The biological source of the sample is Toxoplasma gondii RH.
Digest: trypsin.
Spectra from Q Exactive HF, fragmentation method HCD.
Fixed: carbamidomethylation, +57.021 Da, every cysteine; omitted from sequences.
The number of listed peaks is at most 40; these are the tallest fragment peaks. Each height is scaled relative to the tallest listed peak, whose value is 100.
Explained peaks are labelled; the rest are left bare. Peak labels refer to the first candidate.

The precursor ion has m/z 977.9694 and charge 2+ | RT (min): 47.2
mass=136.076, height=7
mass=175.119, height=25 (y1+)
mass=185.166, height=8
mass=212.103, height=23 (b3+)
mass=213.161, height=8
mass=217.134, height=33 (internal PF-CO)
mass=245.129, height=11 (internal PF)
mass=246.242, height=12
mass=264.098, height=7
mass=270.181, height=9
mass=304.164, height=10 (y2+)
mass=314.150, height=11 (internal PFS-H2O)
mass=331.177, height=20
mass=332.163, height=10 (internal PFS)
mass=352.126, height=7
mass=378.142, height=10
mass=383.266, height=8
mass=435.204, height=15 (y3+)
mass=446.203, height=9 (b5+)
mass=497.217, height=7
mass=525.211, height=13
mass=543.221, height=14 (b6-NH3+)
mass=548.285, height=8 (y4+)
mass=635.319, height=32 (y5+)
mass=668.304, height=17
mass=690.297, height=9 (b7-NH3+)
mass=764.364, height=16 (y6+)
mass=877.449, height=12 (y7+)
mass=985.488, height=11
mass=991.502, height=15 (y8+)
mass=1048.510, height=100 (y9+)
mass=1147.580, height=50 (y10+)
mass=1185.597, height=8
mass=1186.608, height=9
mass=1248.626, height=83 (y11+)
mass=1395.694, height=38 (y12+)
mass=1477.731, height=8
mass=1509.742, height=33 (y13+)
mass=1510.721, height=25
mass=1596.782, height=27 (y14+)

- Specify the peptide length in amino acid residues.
  Residue count: 18.

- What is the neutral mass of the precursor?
  The value is 1953.924 Da, the product of (m/z − 1.00728) and 2.

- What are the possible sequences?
  GGPFSNFTVGNLESLMER, probability 0.99

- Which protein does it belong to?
  M16 family peptidase, putative (BN1205_017120, A0A0F7UYU2), residues 182 to 199 (not unique: other genes encoding it, 1).

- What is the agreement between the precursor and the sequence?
  We calculate m/z 977.9700, so the error is -0.6 ppm.

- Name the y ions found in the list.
  y1, y2, y3, y4, y5, y6, y7, y8, y9, y10, y11, y12, y13 and y14.

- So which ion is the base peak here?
  That peak, m/z 1048.510, is y9+: the last 9 residues (GNLESLMER), charge 1+.